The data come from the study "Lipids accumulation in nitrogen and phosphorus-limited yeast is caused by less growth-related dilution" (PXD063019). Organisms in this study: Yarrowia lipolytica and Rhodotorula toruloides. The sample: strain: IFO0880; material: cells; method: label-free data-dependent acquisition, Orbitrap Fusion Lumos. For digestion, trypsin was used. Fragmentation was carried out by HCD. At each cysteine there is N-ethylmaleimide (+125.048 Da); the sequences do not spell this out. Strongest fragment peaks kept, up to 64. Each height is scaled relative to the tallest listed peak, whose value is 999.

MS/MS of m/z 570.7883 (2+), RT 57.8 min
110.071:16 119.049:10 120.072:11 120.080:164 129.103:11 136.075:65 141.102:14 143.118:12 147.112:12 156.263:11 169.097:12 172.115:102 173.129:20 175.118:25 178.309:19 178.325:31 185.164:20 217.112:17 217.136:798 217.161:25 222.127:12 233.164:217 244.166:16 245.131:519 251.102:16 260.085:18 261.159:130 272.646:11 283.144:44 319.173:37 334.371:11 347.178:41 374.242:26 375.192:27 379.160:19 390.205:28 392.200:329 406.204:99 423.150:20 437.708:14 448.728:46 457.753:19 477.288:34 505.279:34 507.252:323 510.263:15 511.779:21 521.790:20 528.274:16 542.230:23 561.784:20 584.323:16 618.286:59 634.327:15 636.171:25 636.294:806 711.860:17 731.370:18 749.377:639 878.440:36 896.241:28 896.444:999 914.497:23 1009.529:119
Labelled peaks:
* 175.118 = y1
* 319.173 = y3
* 406.204 = y4
* 507.252 = y5
* 636.294 = y6
* 749.377 = y7
* 375.192 = y7^2
* 896.444 = y8
* 448.728 = y8^2
* 1009.529 = y9
* 245.131 = b2
* 392.200 = b3
* 505.279 = b4
* 634.327 = b5
* 618.286 = y6-H2O
* 731.370 = y7-H2O
* 878.440 = y8-H2O
* 217.136 = a2
* 477.288 = a4
* 561.784 = precursor-H2O^2
* 233.164 = internal LF-CO
* 261.159 = internal LF
* 374.242 = internal LFI
* 120.080 = imm(F)
What it could be:
- MLFIETSSGR	firm, 99%
PTMs: none; Chemical formula: C49H81N13O16S; Theoretical neutral mass: 1139.5645 Da; Precursor error: -2.1 ppm; Bond coverage: 8 of 9; Measured neutral mass: 1139.562 Da; Order taken from the database: S8-G9